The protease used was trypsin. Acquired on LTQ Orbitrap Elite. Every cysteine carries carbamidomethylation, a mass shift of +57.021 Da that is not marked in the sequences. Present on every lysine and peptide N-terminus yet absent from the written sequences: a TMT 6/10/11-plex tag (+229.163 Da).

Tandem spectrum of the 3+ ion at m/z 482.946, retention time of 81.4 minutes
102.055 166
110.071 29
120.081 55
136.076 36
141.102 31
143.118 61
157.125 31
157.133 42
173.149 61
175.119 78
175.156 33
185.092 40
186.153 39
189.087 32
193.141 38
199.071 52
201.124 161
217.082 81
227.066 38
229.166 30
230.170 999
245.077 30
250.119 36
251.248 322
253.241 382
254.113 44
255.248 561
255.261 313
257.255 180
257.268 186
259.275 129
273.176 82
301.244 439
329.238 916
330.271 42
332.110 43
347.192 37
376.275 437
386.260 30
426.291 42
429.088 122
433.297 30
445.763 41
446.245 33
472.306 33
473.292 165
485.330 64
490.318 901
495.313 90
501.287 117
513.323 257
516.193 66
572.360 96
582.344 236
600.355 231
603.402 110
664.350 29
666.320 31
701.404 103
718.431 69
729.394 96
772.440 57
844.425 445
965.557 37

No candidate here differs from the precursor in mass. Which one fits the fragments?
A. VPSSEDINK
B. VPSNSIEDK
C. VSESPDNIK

The answer is A.

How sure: 99%
Peak assignments: 102.055 (imm. E) | 185.092 (int. PS) | 189.087 (int. SE-CO) | 199.071 (int. SE-H2O) | 217.082 (int. SE) | 227.066 (int. ED-H2O) | 230.170 (whole tag) | 245.077 (int. ED) | 301.244 (a(1)) | 329.238 (b(1)) | 332.110 (int. SED) | 376.275 (y(1)) | 426.291 (b(2)) | 472.306 (y(2)-H2O) | 473.292 (y(2)-NH3) | 485.330 (a(3)) | 490.318 (y(2)) | 495.313 (b(3)-H2O) | 513.323 (b(3)) | 516.193 (int. PSSED) | 572.360 (a(4)) | 582.344 (b(4)-H2O) | 600.355 (b(4)) | 603.402 (y(3)) | 701.404 (y(4)-NH3) | 718.431 (y(4)) | 729.394 (b(5)) | 844.425 (b(6))